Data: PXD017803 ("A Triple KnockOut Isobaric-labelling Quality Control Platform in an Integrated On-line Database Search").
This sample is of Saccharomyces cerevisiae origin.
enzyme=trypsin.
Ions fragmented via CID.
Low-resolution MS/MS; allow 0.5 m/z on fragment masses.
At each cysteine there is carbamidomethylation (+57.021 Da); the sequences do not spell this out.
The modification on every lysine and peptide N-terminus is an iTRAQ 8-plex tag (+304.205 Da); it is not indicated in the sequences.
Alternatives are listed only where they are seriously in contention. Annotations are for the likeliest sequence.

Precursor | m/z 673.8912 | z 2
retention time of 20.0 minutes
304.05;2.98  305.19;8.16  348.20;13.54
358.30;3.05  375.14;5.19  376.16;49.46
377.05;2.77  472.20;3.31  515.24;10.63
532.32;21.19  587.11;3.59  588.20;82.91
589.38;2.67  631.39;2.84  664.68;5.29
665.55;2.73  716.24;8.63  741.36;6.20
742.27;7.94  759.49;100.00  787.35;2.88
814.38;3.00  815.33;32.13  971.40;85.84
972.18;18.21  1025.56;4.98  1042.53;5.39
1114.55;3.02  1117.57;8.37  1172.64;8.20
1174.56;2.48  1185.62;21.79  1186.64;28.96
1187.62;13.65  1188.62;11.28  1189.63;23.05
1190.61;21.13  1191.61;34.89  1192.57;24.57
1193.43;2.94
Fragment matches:
| m/z | ion |
|---|---|
| 304.05 | y(2)-H2O |
| 348.20 | a(1) |
| 376.16 | b(1) |
| 377.05 | b(1) iso1 |
| 515.24 | y(4)-NH3 |
| 532.32 | y(4) |
| 588.20 | b(3) |
| 589.38 | b(3) iso1 |
| 631.39 | y(5) |
| 716.24 | b(4) |
| 741.36 | y(6)-H2O |
| 742.27 | y(6)-NH3 |
| 759.49 | y(6) |
| 787.35 | a(5) |
| 815.33 | b(5) |
| 971.40 | y(8) |
| 1025.56 | b(7) |
| 1172.64 | b(8) |
Peptide matches:
- APDQVPLFR (confidence 99%)
PTMs: only the fixed ones
Elemental formula: C55[13C]7H99N16[15N]O16
Error: +1.3 ppm
Cleavages seen: 6 of 8
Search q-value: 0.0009
From protein: Coronin-like protein (CRN1, Q06440)
Protein positions: 70-78
Neutral mass: 1345.768 Da
Residues the ladder does not order: P2-D3, P6-L7